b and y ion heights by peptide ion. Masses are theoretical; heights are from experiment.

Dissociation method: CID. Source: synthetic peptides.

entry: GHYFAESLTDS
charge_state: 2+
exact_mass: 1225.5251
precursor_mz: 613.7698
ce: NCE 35
195.0876 (int. 2)(b2) 221.0768 (int. 14)(y2) 322.1245 (int. 19)(y3) 353.1532 (int. 4)(b6^2) 358.1510 (int. 8)(b3) 396.6692 (int. 3)(b7^2) 435.2086 (int. 9)(y4) 453.2112 (int. 21)(b8^2)
503.7351 (int. 24)(b9^2) 505.2194 (int. 14)(b4) 522.2406 (int. 27)(y5) 561.2485 (int. 100)(b10^2) 576.2565 (int. 22)(b5) 585.2591 (int. 28)(y10^2) 651.2832 (int. 8)(y6) 705.2991 (int. 47)(b6)
722.3203 (int. 6)(y7) 792.3311 (int. 18)(b7) 869.3887 (int. 4)(y8) 905.4152 (int. 57)(b8) 1006.4629 (int. 50)(b9) 1032.4520 (int. 1)(y9) 1121.4899 (int. 5)(b10)
//

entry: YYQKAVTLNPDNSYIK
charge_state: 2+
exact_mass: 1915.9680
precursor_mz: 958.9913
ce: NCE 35
327.1339 (int. 2)(b2) 423.2602 (int. 2)(y3) 455.1925 (int. 7)(b3) 475.7325 (int. 2)(y8^2) 484.2660 (int. 2)(b8^2) 510.2922 (int. 8)(y4) 532.2745 (int. 1)(y9^2) 541.2875 (int. 2)(b9^2)
582.7984 (int. 3)(y10^2) 583.2875 (int. 10)(b4) 589.8138 (int. 6)(b10^2) 624.3351 (int. 21)(y5) 632.3326 (int. 3)(y11^2) 647.3273 (int. 2)(b11^2) 654.3246 (int. 21)(b5) 667.8512 (int. 2)(y12^2)
704.3488 (int. 3)(b12^2) 731.8986 (int. 12)(y13^2) 739.3621 (int. 4)(y6) 747.8648 (int. 5)(b13^2) 753.3930 (int. 51)(b6) 795.9279 (int. 13)(y14^2) 829.3965 (int. 5)(b14^2) 836.4149 (int. 89)(y7)
854.4407 (int. 15)(b7) 877.4596 (int. 10)(y15^2) 885.9385 (int. 12)(b15^2) 950.4578 (int. 75)(y8) 967.5247 (int. 15)(b8) 1063.5419 (int. 35)(y9) 1081.5676 (int. 35)(b9) 1164.5895 (int. 100)(y10)
1263.6580 (int. 53)(y11) 1293.6473 (int. 25)(b11) 1334.6951 (int. 63)(y12) 1407.6903 (int. 4)(b12) 1462.7900 (int. 13)(y13) 1494.7223 (int. 2)(b13) 1657.7856 (int. 5)(b14) 1770.8698 (int. 6)(b15)
//

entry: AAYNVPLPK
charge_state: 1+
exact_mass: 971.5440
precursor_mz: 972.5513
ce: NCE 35
357.2496 (int. 2)(y3) 420.1878 (int. 6)(b4) 454.3024 (int. 100)(y4) 519.2562 (int. 15)(b5) 553.3708 (int. 8)(y5) 616.3090 (int. 4)(b6) 667.4138 (int. 5)(y6) 729.3930 (int. 26)(b7)
826.4457 (int. 16)(b8) 830.4771 (int. 12)(y7) 901.5142 (int. 2)(y8)
//

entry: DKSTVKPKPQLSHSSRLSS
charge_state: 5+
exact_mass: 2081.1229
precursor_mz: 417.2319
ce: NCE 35
244.1292 (int. 3)(b2) 318.6692 (int. 17)(y6^2) 330.1898 (int. 3)(b6^2) 331.1612 (int. 3)(b3) 378.7162 (int. 9)(b7^2) 387.1987 (int. 100)(y7^2) 400.2107 (int. 54)(y11^3) 408.2433 (int. 46)(b11^3)
432.2089 (int. 6)(b4) 437.2540 (int. 6)(b12^3) 442.7636 (int. 9)(b8^2) 462.2671 (int. 17)(y4) 475.2599 (int. 89)(y13^3) 482.9403 (int. 40)(b13^3) 487.2567 (int. 6)(y9^2) 511.9510 (int. 20)(b14^3)
517.9583 (int. 20)(y14^3) 531.2773 (int. 17)(b5) 549.2991 (int. 17)(y5) 599.8124 (int. 63)(y11^2) 636.3311 (int. 20)(y6) 655.3774 (int. 3)(b12^2) 712.3862 (int. 3)(y13^2)
//